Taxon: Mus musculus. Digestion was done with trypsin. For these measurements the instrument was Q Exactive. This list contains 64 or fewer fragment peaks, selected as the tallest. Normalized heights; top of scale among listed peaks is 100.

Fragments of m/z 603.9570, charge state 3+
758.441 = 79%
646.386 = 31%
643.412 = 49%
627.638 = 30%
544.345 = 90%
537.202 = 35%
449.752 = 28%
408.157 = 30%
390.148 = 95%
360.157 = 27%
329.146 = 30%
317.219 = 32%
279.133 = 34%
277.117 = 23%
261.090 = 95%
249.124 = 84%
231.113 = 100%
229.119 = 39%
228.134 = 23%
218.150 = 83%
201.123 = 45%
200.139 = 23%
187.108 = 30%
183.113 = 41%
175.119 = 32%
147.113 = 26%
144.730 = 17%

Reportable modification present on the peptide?
No reportable modification.

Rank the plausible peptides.
1. EFMEVEEGTDVNIVAK (very strong)

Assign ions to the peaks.
147.113 = y1, 200.139 = y2-H2O, 201.123 = y2-NH3, 218.150 = y2, 228.134 = int(NI), 229.119 = int(EV), 249.124 = a2, 261.090 = int(ME), 277.117 = b2, 317.219 = y3, 329.146 = int(DVN), 360.157 = int(MEV), 390.148 = b3-H2O, 408.157 = b3, 449.752 = y9-H2O²⁺, 537.202 = b4, 544.345 = y5, 643.412 = y6, 758.441 = y7